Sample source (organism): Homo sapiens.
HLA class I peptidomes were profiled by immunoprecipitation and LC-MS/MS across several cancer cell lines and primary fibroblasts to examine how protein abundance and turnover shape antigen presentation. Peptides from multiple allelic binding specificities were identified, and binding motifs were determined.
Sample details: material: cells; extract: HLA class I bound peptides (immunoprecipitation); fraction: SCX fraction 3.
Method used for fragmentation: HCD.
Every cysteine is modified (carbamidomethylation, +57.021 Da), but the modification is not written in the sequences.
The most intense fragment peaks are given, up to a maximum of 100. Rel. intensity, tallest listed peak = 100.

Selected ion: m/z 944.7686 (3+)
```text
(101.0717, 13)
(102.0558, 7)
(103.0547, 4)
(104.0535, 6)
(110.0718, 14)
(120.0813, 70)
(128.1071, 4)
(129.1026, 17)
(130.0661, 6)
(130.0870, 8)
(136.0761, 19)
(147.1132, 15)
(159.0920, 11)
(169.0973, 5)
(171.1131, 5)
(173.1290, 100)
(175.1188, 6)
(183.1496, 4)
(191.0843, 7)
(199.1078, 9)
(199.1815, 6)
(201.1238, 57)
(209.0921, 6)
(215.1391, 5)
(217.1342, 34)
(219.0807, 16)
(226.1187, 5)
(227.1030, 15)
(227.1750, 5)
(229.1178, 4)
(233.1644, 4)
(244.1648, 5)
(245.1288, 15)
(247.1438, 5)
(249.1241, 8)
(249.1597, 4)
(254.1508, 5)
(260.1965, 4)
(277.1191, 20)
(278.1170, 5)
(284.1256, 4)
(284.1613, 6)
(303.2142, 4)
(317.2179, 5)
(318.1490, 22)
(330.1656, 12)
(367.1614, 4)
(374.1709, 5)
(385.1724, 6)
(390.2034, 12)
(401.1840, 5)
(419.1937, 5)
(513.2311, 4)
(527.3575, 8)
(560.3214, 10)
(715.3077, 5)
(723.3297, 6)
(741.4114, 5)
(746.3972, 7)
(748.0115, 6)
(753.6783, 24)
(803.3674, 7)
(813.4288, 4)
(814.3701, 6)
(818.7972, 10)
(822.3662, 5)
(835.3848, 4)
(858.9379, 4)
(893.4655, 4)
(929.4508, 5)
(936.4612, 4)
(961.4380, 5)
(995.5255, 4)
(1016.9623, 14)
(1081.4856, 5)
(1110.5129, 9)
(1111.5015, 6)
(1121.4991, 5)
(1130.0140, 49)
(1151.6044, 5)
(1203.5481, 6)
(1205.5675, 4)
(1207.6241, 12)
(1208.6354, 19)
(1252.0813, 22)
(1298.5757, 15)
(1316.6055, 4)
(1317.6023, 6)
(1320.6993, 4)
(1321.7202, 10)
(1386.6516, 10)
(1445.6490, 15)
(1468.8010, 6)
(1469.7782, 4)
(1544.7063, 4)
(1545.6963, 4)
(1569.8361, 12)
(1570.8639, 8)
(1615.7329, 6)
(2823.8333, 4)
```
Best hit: TVEPFPEGTQMAVFGMGCFWGAERK (99%)
Share of listed intensity explained: 58%
From protein: Mitochondrial peptide methionine sulfoxide reductase (MSRA, Q9UJ68)
Species: Homo sapiens
Measured neutral mass: 2831.284 Da
Stretches of unproven order: T1-V2, G8-A12, G15-M16, G17-C18, G21-E23
Annotation: 101.0717 = Imm-Q, 102.0558 = Imm-E, 104.0535 = Imm-M, 120.0813 = Imm-F, 129.1026 = y1-H2O+, 130.0870 = y1-NH3+, 147.1132 = y1+, 159.0920 = Imm-W, 171.1131 = int. AV, 173.1290 = a2+, 199.1078 = int. EP-CO, 201.1238 = b2+, 209.0921 = int. EP-H2O, 217.1342 = int. PF-CO, 227.1030 = int. EP, 229.1178 = int. VE, 245.1288 = int. PF, 247.1438 = int. VF, 284.1256 = int. PEG, 303.2142 = y2+, 330.1656 = b3+, 374.1709 = int. EPF, 385.1724 = int. PEGT, 513.2311 = int. PEGTQ, 560.3214 = y5+, 723.3297 = y12++, 746.3972 = y6+, 893.4655 = y7+, 1016.9623 = y18++, 1081.4856 = y19++, 1110.5129 = y9+, 1121.4991 = y20-NH3++, 1130.0140 = y20++, 1203.5481 = y21++, 1252.0813 = y22++, 1298.5757 = y11+, 1316.6055 = y23++, 1445.6490 = y12+, 1544.7063 = y13+, 1545.6963 = y13+ iso1